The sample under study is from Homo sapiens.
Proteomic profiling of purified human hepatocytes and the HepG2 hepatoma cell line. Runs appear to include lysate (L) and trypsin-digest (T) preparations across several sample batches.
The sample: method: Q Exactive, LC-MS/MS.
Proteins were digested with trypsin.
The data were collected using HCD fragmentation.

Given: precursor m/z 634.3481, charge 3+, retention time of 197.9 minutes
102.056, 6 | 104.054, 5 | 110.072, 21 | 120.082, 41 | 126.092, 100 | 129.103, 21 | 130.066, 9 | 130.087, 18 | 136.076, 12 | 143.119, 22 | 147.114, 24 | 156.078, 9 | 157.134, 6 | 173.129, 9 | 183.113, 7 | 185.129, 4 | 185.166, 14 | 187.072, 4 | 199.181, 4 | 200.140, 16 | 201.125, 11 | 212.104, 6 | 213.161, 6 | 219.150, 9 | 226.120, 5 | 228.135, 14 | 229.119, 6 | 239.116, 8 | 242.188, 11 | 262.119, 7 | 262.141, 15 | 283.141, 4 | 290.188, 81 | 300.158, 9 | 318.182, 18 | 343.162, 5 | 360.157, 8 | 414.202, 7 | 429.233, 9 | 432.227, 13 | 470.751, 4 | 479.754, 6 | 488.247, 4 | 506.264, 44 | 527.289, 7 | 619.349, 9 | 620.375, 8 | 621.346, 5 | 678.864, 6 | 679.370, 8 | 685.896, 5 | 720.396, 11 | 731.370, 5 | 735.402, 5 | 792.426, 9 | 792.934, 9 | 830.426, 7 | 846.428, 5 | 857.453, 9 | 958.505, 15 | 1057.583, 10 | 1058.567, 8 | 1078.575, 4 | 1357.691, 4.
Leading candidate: [+42.0106]-KFNLDALVTHTLPFDK [leaning] or K[+42.0106]FNLDALVTHTLPFDK [doubtful]
Same sequence; the site is what is uncertain.
Protein match: All-trans-retinol dehydrogenase [NAD(+)] ADH4 (ADH4, P08319)
Location: 345-360
Measured neutral mass: 1900.022 Da
Peaks accounted for (top candidate):
mz,ion
147.114,y1
262.141,y2
506.264,y4
619.349,y5
720.396,y6
857.453,y7
429.233,y7 2+
958.505,y8
479.754,y8 2+
1057.583,y9
621.346,y11 2+
678.864,y12 2+
735.402,y13 2+
792.426,y14 2+
318.182,b2
432.227,b3
731.370,b6
129.103,y1-H2O
130.087,y1-NH3
488.247,y4-H2O
470.751,y8-H2O 2+
143.119,a1
290.188,a2
157.134,int AL-CO
173.129,int VT-CO
183.113,int VT-H2O
185.129,int AL
185.166,int LV-CO
187.072,int DA
200.140,int NL-CO
201.125,int VT
213.161,int LV
228.135,int NL
229.119,int LD
239.116,int TH
262.119,int FN
300.158,int LDA
343.162,int NLD
360.157,int PFD
414.202,int NLDA
110.072,Imm-H
120.082,Imm-F
679.370,y12 2+ M+1
792.934,y14 2+ M+1